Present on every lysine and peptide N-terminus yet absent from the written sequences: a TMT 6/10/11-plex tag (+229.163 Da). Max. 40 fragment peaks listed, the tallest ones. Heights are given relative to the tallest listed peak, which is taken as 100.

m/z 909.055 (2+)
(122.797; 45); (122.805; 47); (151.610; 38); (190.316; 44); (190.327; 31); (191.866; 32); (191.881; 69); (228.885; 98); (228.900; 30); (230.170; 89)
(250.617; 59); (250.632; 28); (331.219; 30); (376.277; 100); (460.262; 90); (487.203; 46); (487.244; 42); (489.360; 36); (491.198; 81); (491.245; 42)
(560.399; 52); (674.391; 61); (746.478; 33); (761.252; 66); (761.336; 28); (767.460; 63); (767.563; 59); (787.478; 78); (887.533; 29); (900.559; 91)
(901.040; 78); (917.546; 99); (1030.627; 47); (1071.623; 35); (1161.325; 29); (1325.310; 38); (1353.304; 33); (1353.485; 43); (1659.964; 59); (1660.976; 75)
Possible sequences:
1) TELTLIGNWALK 99%
Modified residues: only the fixed ones | Monoisotopic mass: 1816.0864 Da | Intensity explained: 39% | Bonds covered: 9 of 11 | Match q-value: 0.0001 | Residues the ladder does not order: L3-T4, G7-N8
Explained peaks:
mz,ion
230.170,whole tag
331.219,b1
376.277,y1
460.262,b2
489.360,y2
560.399,y3
674.391,b4
746.478,y4
787.478,b5
900.559,b6
917.546,y6
1030.627,y7
1071.623,b8

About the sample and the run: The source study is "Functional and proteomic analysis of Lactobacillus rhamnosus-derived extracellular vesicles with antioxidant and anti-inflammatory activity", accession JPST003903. Species: Lacticaseibacillus rhamnosus. The sample: strain: BS-Pro-8 (KCTC 15876BP); material: bacterial vesicles (extracellular vesicles and cell-derived vesicles, pooled); method: TMT 6-plex, nano-LC C18, Orbitrap Exploris 480; tmt channels: extracellular vesicles and cell-derived vesicles. The proteins had been digested by trypsin. Peptides were fragmented with HCD.